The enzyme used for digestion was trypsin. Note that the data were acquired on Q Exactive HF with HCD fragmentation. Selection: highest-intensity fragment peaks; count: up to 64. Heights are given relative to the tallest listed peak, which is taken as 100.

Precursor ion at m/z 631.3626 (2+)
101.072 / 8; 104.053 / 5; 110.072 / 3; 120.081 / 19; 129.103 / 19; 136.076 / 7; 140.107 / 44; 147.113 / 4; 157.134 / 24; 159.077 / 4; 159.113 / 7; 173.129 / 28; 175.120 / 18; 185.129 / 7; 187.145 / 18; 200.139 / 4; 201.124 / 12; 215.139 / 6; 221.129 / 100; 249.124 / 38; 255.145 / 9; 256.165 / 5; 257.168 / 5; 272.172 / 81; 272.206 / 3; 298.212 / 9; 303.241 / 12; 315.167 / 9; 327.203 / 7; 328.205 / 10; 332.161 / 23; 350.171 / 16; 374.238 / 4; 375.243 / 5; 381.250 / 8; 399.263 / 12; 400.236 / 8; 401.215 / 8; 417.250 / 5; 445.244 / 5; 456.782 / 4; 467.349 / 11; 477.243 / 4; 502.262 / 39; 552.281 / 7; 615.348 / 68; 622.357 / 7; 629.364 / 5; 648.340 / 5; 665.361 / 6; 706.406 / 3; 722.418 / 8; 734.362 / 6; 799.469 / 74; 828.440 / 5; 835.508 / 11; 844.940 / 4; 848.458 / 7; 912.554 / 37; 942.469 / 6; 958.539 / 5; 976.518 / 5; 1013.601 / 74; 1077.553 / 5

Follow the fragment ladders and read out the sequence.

Converting the precursor at m/z 631.3626 (2+) to neutral mass gives 1260.711 Da.

Series: y; read from: C-terminus; start: water plus a proton (19.018):
y1 175.120: +156.102 = R
y2 272.172: +97.052 = P
y3 401.215: +129.043 = E
y4 502.262: +101.047 = T
y5 615.348: +113.086 = L/I
y? 799.469: +184.121 = a gap that could be A + L/I
y? 912.554: +113.085 = L/I
y? 1013.601: +101.047 = T
Last y -> MH+ (whole peptide): 248.12 = a gap that could be F + T

b series (read from the N-terminus; start 1.007, a proton):
b2 249.124: +248.117 = a gap that could be F + T
b3 350.171: +101.047 = T

These steps get as far as <gap 248.117>TL<gap 184.121>LTEPR, leaving the gaps open. I and L are not distinguished.

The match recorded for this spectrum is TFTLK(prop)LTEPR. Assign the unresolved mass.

- TF: calculated 248.116, observed 248.117
- K(prop): calculated 184.121, observed 184.121
Total: 1260.708 Da calculated, 1260.711 Da from the precursor.

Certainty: 90%
Fragment assignments: 120.081 Imm-F, 175.120 y1, 187.145 internal-TL-CO, 215.139 internal-TL, 221.129 a2, 249.124 b2, 255.145 y2-NH3, 272.172 y2, 298.212 internal-LK(prop), 332.161 b3-H2O, 350.171 b3, 381.250 internal-TLK(prop)-H2O, 399.263 internal-TLK(prop), 400.236 y6^2, 401.215 y3, 445.244 b4-H2O, 456.782 y7^2, 502.262 y4, 615.348 y5, 622.357 p-H2O^2, 629.364 b5-H2O, 799.469 y6, 912.554 y7, 1013.601 y8